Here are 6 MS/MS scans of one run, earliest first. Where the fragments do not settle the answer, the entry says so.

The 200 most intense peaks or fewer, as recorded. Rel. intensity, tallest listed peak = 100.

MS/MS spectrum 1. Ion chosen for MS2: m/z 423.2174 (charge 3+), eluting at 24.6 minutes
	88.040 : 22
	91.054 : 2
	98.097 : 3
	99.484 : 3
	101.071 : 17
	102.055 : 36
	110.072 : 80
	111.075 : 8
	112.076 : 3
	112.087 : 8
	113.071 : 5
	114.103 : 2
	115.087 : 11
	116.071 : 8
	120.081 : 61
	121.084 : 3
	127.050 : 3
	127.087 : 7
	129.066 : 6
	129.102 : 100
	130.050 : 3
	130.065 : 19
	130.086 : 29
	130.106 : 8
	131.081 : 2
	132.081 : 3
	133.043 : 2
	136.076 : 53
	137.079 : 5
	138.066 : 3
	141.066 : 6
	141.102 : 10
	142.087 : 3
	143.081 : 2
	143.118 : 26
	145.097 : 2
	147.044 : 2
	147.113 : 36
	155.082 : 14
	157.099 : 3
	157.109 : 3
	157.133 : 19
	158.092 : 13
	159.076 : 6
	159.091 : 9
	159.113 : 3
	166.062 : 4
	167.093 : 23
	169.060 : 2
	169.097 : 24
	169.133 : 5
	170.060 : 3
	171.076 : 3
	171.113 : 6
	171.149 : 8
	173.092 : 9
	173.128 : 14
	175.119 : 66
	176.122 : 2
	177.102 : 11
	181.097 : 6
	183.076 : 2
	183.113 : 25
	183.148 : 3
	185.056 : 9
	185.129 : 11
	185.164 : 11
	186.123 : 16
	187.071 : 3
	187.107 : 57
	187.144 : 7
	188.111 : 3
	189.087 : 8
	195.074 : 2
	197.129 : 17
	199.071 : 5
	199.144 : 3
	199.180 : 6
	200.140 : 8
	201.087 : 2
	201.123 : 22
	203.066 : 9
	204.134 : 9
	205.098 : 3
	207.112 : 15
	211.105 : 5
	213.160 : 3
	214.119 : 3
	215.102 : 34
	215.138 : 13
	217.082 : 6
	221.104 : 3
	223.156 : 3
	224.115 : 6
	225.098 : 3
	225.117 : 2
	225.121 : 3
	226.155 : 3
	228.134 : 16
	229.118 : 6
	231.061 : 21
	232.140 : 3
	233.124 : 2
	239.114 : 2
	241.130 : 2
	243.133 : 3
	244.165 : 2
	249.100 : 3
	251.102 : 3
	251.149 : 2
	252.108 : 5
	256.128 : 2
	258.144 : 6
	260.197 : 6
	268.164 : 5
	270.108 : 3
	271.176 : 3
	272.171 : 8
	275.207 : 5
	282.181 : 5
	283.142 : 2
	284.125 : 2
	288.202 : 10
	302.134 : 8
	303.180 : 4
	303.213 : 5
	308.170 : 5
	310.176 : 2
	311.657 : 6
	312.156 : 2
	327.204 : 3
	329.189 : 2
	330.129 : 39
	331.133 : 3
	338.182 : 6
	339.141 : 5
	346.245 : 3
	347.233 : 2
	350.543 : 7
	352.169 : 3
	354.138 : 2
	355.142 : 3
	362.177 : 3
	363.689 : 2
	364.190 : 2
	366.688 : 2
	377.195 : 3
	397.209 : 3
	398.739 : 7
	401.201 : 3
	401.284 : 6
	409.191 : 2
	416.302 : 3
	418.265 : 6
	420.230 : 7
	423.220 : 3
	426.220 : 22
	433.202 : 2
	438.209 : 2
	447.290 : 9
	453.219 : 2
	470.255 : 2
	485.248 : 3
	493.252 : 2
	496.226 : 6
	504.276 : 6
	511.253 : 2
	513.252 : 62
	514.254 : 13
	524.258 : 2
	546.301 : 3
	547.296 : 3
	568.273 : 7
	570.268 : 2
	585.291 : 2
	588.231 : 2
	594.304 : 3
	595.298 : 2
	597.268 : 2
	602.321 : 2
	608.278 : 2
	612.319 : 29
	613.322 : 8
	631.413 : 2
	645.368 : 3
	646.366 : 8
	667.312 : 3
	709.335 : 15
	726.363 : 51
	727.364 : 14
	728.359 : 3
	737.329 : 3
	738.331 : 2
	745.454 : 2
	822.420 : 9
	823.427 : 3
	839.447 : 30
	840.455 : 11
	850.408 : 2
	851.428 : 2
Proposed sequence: VDDVLNVSGH[Carbamidomethyl]R
Est. probability: 75%
Runners-up: other (25%)
Observed mass: 1266.630 Da
Assigned peaks: y1 (175.12); y3 (426.22); y4 (513.25); y5 (612.32); y6 (726.36); y6^2 (363.69); y7 (839.45); y7^2 (420.23); b2 (215.10); b3 (330.13); y1-H2O (157.11); y1-NH3 (158.09); y2-NH3 (352.17); y3-NH3 (409.19); y3-NH3^2 (205.10); y4-NH3 (496.23); y5-H2O (594.30); y5-NH3 (595.30); y6-NH3 (709.34); y7-NH3 (822.42); a2 (187.11); a3 (302.13); prec^3 (423.22); int VLN (327.20); int SGH[Carbamidomethyl] (339.14); int VSGH[Carbamidomethyl] (438.21); immonium D (88.04); immonium H (110.07); immonium R-NH3 (112.09); immonium H isotope (111.08); y1 isotope (176.12); a2 isotope (188.11); b3 isotope (331.13); y6^2 isotope (364.19); y4 isotope (514.25); y5 isotope (613.32); y6 isotope (727.36); y7-NH3 isotope (823.43); y7 isotope (840.46)

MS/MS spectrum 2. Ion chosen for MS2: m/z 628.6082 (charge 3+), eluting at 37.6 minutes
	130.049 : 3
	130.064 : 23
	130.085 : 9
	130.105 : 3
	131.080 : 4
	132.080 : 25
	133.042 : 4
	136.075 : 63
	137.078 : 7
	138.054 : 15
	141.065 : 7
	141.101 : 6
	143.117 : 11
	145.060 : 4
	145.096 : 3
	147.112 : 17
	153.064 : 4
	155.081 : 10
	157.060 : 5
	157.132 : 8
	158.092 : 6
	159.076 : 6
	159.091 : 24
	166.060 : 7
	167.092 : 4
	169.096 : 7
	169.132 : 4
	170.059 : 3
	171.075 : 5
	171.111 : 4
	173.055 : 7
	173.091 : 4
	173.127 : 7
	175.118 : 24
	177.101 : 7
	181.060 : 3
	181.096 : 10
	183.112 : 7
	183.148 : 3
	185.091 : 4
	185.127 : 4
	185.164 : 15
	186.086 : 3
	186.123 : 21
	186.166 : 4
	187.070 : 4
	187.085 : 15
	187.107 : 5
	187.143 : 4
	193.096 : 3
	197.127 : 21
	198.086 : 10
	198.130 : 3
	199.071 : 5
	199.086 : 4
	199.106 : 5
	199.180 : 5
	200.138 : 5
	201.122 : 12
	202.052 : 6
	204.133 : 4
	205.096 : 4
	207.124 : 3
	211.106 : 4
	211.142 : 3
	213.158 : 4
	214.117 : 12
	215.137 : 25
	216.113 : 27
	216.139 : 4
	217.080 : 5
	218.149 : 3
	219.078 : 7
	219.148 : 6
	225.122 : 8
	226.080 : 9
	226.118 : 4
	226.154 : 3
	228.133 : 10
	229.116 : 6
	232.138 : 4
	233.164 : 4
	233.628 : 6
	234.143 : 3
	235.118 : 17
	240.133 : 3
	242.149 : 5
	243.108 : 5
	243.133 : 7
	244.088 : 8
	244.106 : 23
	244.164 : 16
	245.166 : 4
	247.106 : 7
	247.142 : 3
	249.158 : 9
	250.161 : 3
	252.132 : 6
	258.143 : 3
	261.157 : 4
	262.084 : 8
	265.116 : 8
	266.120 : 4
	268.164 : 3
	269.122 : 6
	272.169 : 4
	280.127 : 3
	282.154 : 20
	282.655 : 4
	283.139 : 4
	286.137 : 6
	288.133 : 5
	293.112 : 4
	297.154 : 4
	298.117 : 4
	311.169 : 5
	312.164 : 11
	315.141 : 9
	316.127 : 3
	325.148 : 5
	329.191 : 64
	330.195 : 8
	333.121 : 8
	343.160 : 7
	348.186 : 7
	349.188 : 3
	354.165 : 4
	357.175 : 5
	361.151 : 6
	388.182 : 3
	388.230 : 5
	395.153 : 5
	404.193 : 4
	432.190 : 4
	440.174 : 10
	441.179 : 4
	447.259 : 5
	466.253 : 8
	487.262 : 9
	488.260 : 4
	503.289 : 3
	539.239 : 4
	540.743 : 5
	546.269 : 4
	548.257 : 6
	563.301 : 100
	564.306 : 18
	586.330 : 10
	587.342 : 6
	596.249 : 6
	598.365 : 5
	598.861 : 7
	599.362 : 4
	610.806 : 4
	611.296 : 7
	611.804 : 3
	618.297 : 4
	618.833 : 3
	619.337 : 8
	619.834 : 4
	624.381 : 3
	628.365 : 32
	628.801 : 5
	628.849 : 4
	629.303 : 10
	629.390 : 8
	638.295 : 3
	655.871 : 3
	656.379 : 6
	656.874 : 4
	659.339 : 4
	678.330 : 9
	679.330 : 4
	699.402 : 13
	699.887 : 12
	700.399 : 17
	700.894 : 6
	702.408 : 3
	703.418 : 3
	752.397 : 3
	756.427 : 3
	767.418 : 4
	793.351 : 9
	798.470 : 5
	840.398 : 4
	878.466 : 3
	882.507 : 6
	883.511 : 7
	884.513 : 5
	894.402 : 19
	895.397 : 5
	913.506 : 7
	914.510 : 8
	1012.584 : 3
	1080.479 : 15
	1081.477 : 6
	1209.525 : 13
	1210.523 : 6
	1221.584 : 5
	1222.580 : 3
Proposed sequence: no reliable match
Observed mass: 1882.803 Da

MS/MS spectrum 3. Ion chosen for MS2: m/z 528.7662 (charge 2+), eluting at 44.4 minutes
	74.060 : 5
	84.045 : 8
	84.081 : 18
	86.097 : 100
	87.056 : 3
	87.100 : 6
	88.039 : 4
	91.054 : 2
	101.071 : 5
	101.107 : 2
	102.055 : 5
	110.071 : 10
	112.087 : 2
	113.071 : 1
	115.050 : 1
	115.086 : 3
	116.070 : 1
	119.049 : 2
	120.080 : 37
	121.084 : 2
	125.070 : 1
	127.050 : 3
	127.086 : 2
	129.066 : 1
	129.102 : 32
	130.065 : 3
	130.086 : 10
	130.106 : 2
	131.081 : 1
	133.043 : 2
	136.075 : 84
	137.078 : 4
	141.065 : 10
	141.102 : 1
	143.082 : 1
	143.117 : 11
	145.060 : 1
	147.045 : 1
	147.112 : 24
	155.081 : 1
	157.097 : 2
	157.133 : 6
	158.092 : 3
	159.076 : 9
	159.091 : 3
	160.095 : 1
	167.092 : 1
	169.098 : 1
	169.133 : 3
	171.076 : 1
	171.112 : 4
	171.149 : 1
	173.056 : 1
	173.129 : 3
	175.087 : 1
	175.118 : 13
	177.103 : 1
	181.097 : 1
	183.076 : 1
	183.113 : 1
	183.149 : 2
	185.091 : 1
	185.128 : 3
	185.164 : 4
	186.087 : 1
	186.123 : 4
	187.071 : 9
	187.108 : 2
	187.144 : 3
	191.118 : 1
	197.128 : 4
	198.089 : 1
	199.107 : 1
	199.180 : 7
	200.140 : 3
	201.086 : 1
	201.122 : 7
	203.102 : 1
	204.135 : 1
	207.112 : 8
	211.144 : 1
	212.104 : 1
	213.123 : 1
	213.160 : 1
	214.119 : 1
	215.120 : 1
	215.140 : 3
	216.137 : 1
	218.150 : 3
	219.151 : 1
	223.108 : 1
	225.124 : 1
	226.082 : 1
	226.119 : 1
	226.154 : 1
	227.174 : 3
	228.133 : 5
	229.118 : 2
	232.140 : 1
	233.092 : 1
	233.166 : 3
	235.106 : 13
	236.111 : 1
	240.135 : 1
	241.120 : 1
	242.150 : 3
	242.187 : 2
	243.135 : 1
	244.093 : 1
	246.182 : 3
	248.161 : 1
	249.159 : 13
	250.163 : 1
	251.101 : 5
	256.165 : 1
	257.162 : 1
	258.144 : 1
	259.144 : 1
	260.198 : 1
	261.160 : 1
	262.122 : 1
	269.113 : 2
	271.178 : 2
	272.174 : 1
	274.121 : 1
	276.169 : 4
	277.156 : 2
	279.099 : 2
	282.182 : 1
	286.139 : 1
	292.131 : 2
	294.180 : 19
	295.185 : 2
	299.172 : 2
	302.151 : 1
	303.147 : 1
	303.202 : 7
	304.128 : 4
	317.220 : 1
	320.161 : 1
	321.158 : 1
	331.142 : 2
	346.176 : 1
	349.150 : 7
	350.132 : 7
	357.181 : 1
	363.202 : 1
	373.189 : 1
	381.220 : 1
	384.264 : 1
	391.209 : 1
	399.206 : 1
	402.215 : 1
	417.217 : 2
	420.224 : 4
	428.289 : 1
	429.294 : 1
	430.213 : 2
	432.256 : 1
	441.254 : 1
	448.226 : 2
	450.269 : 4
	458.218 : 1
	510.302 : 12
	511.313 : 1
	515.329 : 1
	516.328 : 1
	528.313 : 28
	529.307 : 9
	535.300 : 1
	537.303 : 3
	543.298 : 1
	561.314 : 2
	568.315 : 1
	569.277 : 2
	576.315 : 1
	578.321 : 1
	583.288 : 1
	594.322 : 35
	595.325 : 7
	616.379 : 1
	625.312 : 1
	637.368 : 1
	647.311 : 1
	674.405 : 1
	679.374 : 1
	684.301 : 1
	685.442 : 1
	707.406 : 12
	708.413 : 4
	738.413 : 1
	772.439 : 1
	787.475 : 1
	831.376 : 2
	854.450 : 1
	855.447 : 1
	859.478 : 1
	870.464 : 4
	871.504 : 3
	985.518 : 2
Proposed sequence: ADYIGSFGVK
Est. probability: 90%
Modified residues: none
Theoretical neutral mass: 1055.5288 Da
Cleavages seen: 8 of 9
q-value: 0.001
Protein's organism: Phaeodactylum tricornutum
Observed mass: 1055.518 Da
Assigned peaks: y1 (147.11); y2 (246.18); y3 (303.20); y4 (450.27); y5 (537.30); y6 (594.32); y7 (707.41); y8 (870.46); b2 (187.07); b3 (350.13); y1-H2O (129.10); y1-NH3 (130.09); y4-H2O (432.26); y6-H2O (576.32); a2 (159.08); int GS-H2O (127.05); int IG-CO (143.12); int GS (145.06); int GV (157.10); int IG (171.11); int SF-CO (207.11); int SF (235.11); int IGS-H2O (240.14); int YI-CO (249.16); int DY-CO (251.10); int IGS (258.14); int YI (277.16); int DY (279.10); int GSFG (349.15); immonium K-NH3 (84.08); immonium L/I (86.10); immonium D (88.04); immonium K (101.11); immonium F (120.08); immonium Y (136.08); immonium L/I isotope (87.10); immonium F isotope (121.08); y1-H2O isotope (130.11); immonium Y isotope (137.08); int SF isotope (236.11); int YI-CO isotope (250.16); y6 isotope (595.33); y7 isotope (708.41)

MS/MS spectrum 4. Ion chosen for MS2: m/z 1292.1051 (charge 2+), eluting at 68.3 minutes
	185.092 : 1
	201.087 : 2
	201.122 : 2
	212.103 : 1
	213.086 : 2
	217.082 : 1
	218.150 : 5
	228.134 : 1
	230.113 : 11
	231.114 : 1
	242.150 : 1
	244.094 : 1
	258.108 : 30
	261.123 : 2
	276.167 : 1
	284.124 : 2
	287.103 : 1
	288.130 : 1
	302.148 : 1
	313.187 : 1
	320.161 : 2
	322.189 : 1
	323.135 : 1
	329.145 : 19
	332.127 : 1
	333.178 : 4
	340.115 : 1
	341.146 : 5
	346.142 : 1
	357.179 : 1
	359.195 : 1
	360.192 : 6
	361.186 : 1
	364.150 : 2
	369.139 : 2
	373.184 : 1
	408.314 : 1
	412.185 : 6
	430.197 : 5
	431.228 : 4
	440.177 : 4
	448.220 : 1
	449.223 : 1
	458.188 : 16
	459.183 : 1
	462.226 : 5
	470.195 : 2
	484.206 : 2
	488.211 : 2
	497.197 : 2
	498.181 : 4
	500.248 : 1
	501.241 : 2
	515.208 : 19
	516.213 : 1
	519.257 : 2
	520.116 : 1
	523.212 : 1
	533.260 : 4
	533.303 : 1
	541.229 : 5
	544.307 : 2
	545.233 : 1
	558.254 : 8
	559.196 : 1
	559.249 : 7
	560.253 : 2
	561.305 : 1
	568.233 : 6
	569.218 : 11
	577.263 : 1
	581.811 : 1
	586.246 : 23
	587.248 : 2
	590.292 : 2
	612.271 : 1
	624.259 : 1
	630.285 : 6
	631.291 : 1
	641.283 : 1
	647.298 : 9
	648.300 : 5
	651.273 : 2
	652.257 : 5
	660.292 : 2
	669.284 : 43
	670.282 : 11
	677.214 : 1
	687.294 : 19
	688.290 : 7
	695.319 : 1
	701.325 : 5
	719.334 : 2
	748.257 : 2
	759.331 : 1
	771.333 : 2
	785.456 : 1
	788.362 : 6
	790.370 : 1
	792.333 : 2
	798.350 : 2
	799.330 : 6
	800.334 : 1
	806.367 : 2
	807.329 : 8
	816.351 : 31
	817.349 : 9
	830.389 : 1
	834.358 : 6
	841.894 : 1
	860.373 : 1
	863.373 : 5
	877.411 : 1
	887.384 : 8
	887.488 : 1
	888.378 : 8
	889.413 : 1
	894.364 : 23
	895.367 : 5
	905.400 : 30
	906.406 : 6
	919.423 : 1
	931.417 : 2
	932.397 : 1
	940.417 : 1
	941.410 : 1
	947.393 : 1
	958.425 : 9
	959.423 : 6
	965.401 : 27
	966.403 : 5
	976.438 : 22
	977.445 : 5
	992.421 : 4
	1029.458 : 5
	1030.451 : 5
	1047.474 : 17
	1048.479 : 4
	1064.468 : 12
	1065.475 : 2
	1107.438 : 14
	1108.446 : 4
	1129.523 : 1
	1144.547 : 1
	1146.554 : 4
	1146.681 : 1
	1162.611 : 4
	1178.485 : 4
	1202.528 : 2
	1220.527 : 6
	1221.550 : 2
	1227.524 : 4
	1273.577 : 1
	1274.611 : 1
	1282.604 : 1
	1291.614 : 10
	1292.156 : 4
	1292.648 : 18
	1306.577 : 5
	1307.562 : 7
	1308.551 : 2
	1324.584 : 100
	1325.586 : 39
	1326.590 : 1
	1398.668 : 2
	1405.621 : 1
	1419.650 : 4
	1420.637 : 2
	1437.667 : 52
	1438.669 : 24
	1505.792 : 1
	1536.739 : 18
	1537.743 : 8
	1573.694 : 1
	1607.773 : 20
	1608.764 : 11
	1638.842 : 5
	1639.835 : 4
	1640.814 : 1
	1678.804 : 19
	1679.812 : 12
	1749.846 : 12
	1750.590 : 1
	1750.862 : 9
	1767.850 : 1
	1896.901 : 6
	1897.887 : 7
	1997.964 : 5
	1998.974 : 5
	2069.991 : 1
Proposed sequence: [Carbamidomethyl]-AEAEGATFAAAVLPYVASC[Carbamidomethyl]NAEDAK
Est. probability: 45%
Runners-up: AE[Carbamidomethyl]AEGATFAAAVLPYVASC[Carbamidomethyl]NAEDAK (25%); other (30%)
The site of the modification is ambiguous.
Observed mass: 2582.196 Da
Assigned peaks under the best match: y2 (218.15); y3 (333.18); y5 (533.26); y6 (647.30); y7 (807.33); y8 (894.36); y9 (965.40); y10 (1064.47); y11 (1227.52); y12 (1324.58); y13 (1437.67); y13^2 (719.33); y14 (1536.74); y15 (1607.77); y16 (1678.80); y17 (1749.85); y18 (1896.90); y19 (1997.96); b2 (258.11); b3 (329.15); b4 (458.19); b5 (515.21); b6 (586.25); b7 (687.29); b8 (834.36); b9 (905.40); b10 (976.44); b11 (1047.47); y2-NH3 (201.12); y9-H2O (947.39); y12-H2O (1306.58); y12-NH3 (1307.56); y13-H2O (1419.65); b4-H2O (440.18); b5-H2O (497.20); b6-H2O (568.23); b7-H2O (669.28); b8-H2O (816.35); b9-H2O (887.38); b10-H2O (958.43); b11-H2O (1029.46); a2 (230.11); a6 (558.25); a8 (806.37); int EA (201.09); int AAV (242.15); int PY (261.12); int ATF-H2O (302.15); int AAAV (313.19); int ATF (320.16); int PYV (360.19); int FAAA (361.19); int PYVA (431.23); a2 isotope (231.11); b5 isotope (516.21); b6 isotope (587.25); y6 isotope (648.30); b7-H2O isotope (670.28); b8-H2O isotope (817.35); y8 isotope (895.37); b9 isotope (906.41); b10-H2O isotope (959.42); y9 isotope (966.40); b10 isotope (977.45); b11 isotope (1048.48); y10 isotope (1065.48); y12 isotope (1325.59); y12 2nd isotope (1326.59); y13 isotope (1438.67); y14 isotope (1537.74); y15 isotope (1608.76); y16 isotope (1679.81); y17 isotope (1750.86); y19 isotope (1998.97)

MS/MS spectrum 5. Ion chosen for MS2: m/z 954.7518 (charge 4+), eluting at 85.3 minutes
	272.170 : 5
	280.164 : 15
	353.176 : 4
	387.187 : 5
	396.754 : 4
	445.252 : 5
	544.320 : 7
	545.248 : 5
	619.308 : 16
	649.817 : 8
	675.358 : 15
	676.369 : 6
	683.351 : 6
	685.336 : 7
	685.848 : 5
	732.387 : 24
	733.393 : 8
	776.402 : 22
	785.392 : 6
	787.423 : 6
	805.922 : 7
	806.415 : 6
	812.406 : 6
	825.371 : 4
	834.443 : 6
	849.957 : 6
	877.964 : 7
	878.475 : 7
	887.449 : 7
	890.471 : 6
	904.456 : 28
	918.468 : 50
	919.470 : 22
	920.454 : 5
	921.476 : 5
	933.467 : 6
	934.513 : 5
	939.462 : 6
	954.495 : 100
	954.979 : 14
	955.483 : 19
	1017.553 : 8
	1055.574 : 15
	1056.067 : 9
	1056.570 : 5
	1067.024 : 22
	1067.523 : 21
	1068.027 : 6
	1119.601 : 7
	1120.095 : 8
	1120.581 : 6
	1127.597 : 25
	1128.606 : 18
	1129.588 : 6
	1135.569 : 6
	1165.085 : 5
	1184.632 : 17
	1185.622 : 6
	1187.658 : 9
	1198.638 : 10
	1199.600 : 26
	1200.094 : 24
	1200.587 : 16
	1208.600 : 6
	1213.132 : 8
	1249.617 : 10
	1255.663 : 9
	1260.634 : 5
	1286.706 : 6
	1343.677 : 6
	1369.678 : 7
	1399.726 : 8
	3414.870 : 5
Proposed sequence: AGILQLDHDTAYAVTGPAHSNPVSVLGLLQTMVQAAR via the M+1 peak
Est. probability: 90%
Modified residues: none
Theoretical neutral mass: 3813.9836 Da
Cleavages seen: 14 of 36
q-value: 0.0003
Protein's organism: Phaeodactylum tricornutum
Observed mass: 3814.978 Da (M+1 peak)
Assigned peaks: y4 (445.25); y5 (544.32); y6 (675.36); y7 (776.40); y8 (904.46); y9 (1017.55); y11 (1187.66); b11 (1135.57); b12^2 (649.82); b13 (1369.68); b13^2 (685.34); b15^2 (785.39); b21^2 (1067.02); b23^2 (1165.09); b24^2 (1208.60); b28^2 (1399.73); y8-NH3 (887.45); b24-H2O^2 (1199.60); b25-NH3^2 (1249.62); b21^2 isotope (1067.52); b21^2 2nd isotope (1068.03); b24-H2O^2 isotope (1200.09); b24-H2O^2 2nd isotope (1200.59)

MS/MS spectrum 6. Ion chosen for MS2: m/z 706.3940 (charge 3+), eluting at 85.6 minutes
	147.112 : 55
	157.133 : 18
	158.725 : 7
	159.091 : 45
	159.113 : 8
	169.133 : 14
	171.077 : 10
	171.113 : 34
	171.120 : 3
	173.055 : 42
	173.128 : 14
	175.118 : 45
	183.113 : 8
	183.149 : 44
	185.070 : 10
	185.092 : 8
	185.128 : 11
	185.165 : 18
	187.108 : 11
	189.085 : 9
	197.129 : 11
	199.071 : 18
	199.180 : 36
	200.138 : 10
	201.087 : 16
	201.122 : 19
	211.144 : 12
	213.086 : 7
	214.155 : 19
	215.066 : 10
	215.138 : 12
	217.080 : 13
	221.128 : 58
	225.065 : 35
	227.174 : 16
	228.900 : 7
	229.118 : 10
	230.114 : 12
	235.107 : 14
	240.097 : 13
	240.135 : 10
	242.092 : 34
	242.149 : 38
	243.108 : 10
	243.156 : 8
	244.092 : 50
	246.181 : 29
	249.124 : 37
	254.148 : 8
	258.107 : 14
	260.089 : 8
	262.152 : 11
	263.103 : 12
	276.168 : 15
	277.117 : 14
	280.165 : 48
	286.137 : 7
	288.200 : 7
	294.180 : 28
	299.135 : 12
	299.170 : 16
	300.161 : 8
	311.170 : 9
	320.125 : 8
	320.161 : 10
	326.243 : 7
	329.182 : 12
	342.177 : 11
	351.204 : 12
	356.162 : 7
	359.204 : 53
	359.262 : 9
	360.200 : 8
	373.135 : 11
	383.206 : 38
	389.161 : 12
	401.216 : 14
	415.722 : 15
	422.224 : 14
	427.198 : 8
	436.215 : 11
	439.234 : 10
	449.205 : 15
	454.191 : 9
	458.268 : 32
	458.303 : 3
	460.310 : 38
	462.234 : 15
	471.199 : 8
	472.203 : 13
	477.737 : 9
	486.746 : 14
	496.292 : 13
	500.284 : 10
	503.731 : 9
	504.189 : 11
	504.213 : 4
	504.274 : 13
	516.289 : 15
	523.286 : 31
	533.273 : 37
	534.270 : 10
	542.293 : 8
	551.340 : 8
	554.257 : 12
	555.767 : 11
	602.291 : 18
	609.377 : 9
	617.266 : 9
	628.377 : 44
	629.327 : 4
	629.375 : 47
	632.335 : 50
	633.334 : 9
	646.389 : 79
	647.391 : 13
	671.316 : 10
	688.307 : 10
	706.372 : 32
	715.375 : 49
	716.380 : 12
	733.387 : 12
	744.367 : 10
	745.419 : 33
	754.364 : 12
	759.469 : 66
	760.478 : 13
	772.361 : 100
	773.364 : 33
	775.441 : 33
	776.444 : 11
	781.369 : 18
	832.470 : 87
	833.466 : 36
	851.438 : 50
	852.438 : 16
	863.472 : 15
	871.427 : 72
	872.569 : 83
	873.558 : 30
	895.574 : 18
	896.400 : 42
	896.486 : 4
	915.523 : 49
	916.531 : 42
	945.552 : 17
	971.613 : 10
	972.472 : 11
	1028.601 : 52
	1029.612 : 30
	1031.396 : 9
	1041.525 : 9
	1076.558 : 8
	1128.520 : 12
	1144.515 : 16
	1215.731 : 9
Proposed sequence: [Carbamidomethyl]-LAGYASIPLSAALGFGLVPSR
Est. probability: 90%
Modified residues: carbamidomethylation on the N-terminus
Theoretical neutral mass: 2116.1681 Da
Cleavages seen: 14 of 20
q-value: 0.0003
Protein's organism: Phaeodactylum tricornutum
Observed mass: 2116.160 Da
Assigned peaks: y1 (175.12); y2 (262.15); y3 (359.20); y4 (458.27); y6 (628.38); y7 (775.44); y8 (832.47); y9 (945.55); b1 (171.11); b2 (242.15); b3 (299.17); b4 (462.23); b5 (533.27); b7 (733.39); y3-NH3 (342.18); y4-NH3^2 (221.13); y10-NH3^2 (500.28); b6-H2O (602.29); b7-H2O (715.38); a2 (214.16); int SAA (230.11); b7-H2O isotope (716.38); y7 isotope (776.44)

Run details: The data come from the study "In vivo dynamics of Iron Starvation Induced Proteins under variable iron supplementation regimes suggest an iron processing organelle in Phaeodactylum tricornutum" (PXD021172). Organism of origin: Phaeodactylum tricornutum. Conditions of this sample: material: cells. The digest was prepared with trypsin. The measurements were made on Q Exactive Plus.